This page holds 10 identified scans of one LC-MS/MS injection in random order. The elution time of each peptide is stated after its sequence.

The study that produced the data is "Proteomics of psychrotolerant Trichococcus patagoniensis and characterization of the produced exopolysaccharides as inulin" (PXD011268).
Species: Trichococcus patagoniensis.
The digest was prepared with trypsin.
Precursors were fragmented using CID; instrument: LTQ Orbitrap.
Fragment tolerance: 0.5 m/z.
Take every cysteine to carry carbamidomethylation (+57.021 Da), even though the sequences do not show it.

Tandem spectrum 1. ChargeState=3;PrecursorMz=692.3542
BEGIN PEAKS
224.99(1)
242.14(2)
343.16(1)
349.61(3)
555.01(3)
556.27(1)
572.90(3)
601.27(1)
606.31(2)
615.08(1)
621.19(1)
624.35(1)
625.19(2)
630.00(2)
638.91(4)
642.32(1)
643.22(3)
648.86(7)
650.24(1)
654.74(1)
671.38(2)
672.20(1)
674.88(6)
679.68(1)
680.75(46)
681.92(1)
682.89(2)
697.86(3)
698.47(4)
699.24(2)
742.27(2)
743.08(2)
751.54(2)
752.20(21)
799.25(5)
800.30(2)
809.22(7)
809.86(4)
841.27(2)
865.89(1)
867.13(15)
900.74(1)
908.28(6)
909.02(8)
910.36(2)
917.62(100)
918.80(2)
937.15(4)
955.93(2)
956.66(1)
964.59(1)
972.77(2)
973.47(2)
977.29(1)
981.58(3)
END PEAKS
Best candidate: IQTDDPTERGYTPAAALQK
Estimated probability: 0.99
Explained peaks: 917.62: y17++ | 680.75: b12-NH3++ or b12-H2O++ | 752.20: y14++ | 867.13: y16++ | 799.25: y8 | 638.91: b11++ | 981.58: y18++ | 349.61: y7++ | 555.01: b5-H2O | 955.93: b18-H2O++ | 800.30: y8 isotope
Elution time: 22.1 minutes

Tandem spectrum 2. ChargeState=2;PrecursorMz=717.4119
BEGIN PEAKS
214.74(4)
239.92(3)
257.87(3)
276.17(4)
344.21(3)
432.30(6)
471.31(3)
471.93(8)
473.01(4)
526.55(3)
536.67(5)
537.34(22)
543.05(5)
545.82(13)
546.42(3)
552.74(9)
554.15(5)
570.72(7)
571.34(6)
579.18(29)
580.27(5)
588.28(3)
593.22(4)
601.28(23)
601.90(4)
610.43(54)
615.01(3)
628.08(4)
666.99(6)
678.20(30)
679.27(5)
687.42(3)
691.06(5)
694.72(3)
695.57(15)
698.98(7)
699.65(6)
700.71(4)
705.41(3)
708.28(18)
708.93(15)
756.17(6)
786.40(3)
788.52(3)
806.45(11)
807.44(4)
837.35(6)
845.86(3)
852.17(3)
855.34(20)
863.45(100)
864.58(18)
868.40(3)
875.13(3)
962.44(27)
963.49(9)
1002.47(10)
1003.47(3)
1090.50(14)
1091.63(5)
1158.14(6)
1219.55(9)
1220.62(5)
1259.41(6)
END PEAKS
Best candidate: TLEQVGKVFGVTR
Estimated probability: 0.99
Explained peaks: 863.45: y8 | 610.43: y11++ | 678.20: y6 | 579.18: y5 | 962.44: y9 | 601.28: y11-H2O++ | 855.34: b8 | 708.28: parent-H2O++ | 864.58: y8 isotope | 1090.50: y10 | 545.82: y10++ | 806.45: y7 | 1002.47: b9 | 963.49: y9 isotope | 1219.55: y11 | 837.35: b8-H2O | 756.17: b7 | 1091.63: y10 isotope | 679.27: y6 isotope | 580.27: y5 isotope | 554.15: b5-NH3 | 1220.62: y11 isotope | 628.08: b6 | 807.44: y7 isotope | 276.17: y2 | 1003.47: b9 isotope
Elution time: 33.0 minutes

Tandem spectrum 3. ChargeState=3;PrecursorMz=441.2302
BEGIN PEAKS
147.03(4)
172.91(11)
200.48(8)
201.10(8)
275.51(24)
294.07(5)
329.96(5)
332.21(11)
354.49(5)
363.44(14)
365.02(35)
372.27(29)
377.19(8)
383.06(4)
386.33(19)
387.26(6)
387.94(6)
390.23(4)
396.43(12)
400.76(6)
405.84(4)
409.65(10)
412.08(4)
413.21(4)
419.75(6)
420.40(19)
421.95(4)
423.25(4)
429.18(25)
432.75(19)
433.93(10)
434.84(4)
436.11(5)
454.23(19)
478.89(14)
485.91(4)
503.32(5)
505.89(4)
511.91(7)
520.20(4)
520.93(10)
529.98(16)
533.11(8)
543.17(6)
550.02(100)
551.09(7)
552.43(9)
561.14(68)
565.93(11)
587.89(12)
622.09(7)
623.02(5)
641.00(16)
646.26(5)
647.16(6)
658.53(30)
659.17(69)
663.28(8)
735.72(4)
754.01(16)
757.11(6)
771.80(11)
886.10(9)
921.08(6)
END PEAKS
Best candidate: TVTVEEINAAM[Oxidation]K
Estimated probability: 0.99
Explained peaks: 550.02: y5 | 659.17: b6 | 561.14: y10++ | 365.02: y3 | 275.51: y5++ | 529.98: b5 | 478.89: b9++ | 396.43: y7++ | 332.21: y6++ | 172.91: a2 | 886.10: b8 | 533.11: y5-NH3 | 663.28: y6 | 551.09: y5 isotope | 329.96: b6++ | 294.07: y2 | 436.11: y4 | 383.06: b4-H2O | 147.03: y1
Elution time: 20.8 minutes

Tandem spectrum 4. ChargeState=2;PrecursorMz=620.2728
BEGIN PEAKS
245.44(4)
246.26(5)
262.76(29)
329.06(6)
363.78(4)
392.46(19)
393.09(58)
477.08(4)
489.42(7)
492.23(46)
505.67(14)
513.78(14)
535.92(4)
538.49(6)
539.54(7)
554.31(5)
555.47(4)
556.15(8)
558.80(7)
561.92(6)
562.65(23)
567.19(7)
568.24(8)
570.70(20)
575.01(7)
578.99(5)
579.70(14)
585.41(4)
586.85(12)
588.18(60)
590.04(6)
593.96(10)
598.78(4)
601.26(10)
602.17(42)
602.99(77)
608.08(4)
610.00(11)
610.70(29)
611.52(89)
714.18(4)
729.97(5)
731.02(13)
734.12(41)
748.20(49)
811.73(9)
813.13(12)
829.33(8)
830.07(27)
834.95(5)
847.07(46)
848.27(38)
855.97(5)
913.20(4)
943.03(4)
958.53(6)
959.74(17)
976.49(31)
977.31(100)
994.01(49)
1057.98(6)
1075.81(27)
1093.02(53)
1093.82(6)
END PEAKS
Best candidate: DM[Oxidation]ENNQVM[Oxidation]VK
Estimated probability: 0.99
Explained peaks: 977.31: y8 | 611.52: parent-H2O++ | 393.09: y3 | 1093.02: b9 | 748.20: b6 | 994.01: b8 | 847.07: b7 | 492.23: y4 | 734.12: y6 | 848.27: y7 | 262.76: b2 | 830.07: b7-NH3 | 562.65: y9++ | 505.67: b4 | 731.02: b6-NH3 | 1093.82: b9 isotope | 729.97: b6-H2O
Elution time: 10.0 minutes

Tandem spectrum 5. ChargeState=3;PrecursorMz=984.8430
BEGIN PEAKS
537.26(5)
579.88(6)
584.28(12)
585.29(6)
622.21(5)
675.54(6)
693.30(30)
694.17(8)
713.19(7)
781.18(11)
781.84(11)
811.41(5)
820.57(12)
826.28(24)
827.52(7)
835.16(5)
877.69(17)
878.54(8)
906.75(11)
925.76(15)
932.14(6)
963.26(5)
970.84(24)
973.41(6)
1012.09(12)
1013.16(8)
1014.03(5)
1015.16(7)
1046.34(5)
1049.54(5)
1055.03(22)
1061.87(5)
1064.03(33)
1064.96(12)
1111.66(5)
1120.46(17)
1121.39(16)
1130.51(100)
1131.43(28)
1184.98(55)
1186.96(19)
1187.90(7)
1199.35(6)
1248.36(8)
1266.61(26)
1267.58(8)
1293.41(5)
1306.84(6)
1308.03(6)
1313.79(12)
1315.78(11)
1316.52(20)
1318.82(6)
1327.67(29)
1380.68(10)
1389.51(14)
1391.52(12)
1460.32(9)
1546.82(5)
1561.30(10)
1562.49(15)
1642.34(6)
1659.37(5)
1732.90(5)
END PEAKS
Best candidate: AKVPAILPAATGDSVTM[Oxidation]DGESVLEYVFR
Estimated probability: 0.99
Explained peaks: 1130.51: y21++ | 1184.98: b24++ | 1064.03: b22++ | 693.30: b7 | 1327.67: y25++ | 1266.61: b25++ | 970.84: b20++ | 826.28: y6 | 1055.03: b22-H2O++ | 1316.52: b26++ | 1186.96: y22++ | 877.69: b18++ | 1120.46: b23++ | 1389.51: b27++ | 820.57: b17++ | 1391.52: b15 | 584.28: y4 | 781.18: y13++ | 906.75: b19++ | 1380.68: b27-H2O++ | 1460.32: y12 | 694.17: b7 isotope | 713.19: y5 | 585.29: y4 isotope | 811.41: b17-H2O++ | 1111.66: b23-H2O++ | 1046.34: y19++
Elution time: 54.2 minutes

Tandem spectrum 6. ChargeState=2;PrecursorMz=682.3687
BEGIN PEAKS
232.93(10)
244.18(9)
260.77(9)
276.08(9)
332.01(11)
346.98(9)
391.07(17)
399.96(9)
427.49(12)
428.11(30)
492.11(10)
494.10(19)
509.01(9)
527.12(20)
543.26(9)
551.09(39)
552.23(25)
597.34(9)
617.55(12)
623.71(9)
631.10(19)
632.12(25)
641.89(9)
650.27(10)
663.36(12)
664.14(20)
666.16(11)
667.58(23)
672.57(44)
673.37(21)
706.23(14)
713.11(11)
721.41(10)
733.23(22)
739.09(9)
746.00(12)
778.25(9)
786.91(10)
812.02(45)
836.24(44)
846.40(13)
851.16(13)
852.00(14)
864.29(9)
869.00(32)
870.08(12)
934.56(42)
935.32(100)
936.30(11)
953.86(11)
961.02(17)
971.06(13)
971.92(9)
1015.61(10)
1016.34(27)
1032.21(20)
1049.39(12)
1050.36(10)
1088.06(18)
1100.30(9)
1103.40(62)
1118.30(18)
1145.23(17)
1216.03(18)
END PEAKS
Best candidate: FIAADLDQTITR
Estimated probability: 0.99
Explained peaks: 1103.40: y10 | 733.23: y6 | 1032.21: y9 | 631.10: b6 | 846.40: y7 | 332.01: b3 | 232.93: a2 | 276.08: y2
Elution time: 32.3 minutes

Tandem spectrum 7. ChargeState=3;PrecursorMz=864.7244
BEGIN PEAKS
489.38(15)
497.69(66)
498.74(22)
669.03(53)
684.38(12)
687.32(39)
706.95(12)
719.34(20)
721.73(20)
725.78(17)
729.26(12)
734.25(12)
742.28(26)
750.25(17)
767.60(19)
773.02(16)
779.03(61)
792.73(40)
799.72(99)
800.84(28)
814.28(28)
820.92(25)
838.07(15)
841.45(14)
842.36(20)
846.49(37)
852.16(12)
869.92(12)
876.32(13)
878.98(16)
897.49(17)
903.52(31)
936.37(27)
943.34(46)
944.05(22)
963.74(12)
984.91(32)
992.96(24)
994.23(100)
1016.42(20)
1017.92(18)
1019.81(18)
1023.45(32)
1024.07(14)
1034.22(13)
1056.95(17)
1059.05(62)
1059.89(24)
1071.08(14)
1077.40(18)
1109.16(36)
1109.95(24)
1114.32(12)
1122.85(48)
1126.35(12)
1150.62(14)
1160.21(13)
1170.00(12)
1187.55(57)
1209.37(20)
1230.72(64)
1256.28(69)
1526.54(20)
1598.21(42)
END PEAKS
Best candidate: MSEQACEEAGYKVDPEVSM[Oxidation]IFR
Estimated probability: 0.99
Explained peaks: 994.23: y8 | 799.72: b14++ | 1256.28: b11 | 497.69: y8++ | 1230.72: y21++ | 1059.05: y18++ | 779.03: y13++ | 1187.55: y20++ | 669.03: y5 | 1122.85: y19++ | 943.34: y16++ | 1598.21: b14 | 1109.16: y9 | 1023.45: y17++ | 814.28: y14++ | 742.28: b13++ | 820.92: y21+++ | 1209.37: b21++ | 750.25: y12++ | 878.98: y15++ | 706.95: b6 | 869.92: y15-H2O++
Elution time: 35.4 minutes

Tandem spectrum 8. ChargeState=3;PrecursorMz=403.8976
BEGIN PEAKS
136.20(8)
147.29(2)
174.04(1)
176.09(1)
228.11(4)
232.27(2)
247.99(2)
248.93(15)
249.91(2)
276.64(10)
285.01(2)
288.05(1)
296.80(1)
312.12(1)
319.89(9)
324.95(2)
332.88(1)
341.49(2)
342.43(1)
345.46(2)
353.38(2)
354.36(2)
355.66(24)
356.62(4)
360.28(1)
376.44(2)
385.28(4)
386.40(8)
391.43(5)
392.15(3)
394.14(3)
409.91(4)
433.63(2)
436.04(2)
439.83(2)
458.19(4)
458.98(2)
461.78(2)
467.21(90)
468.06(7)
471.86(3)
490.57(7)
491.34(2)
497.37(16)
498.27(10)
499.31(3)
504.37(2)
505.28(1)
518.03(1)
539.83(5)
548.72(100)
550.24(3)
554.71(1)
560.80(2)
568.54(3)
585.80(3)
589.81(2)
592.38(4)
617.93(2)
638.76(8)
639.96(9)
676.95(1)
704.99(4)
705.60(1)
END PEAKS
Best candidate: IYDLLTSKEK
Estimated probability: 0.99
Explained peaks: 548.72: y9++ | 467.21: y8++ | 386.40: y3-H2O | 136.20: Imm-Y | 409.91: y7++ | 592.38: y5 | 392.15: b3 | 147.29: y1
Elution time: 25.9 minutes

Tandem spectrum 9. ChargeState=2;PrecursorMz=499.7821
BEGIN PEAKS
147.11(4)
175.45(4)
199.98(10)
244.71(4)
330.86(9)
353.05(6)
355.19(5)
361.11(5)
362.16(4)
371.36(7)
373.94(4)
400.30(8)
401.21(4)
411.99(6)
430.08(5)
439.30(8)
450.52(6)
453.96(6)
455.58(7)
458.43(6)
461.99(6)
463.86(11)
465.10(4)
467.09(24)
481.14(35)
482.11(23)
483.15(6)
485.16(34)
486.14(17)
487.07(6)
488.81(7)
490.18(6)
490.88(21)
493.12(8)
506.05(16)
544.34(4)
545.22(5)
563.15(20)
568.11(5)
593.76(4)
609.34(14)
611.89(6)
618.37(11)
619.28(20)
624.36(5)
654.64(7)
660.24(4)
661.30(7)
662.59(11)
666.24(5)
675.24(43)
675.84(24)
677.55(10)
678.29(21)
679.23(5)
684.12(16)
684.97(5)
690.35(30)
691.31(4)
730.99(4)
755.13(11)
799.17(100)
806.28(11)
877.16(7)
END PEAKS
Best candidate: AKPESLEPK
Estimated probability: 0.90
Explained peaks: 799.17: y7 | 490.88: parent-H2O++ | 684.12: y6-H2O | 755.13: b7 | 199.98: b2 | 400.30: y7++ | 684.97: y6-H2O isotope | 147.11: y1
Elution time: 10.2 minutes

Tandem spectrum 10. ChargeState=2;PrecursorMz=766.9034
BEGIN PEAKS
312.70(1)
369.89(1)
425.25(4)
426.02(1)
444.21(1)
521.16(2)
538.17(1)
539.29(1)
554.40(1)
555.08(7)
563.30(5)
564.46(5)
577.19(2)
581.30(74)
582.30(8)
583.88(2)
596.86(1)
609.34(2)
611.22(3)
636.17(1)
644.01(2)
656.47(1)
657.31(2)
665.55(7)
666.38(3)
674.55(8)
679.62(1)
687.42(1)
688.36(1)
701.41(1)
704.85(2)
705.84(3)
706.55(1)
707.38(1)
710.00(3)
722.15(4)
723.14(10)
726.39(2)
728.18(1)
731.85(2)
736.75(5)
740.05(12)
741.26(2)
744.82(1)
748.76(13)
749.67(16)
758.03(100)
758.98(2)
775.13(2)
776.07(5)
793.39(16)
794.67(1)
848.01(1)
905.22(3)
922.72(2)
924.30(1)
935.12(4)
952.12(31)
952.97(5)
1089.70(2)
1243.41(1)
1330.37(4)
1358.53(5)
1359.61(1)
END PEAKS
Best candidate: NAPSQLEPDHRIR
Estimated probability: 0.99
Explained peaks: 758.03: parent-H2O++ | 581.30: y4 | 793.39: y6 | 723.14: b7-NH3 | 674.55: y11++ | 563.30: y4-H2O | 1358.53: b12 | 722.15: b7-H2O | 611.22: b6 | 710.00: y12++ | 1359.61: b12 isotope | 444.21: y3
Elution time: 14.2 minutes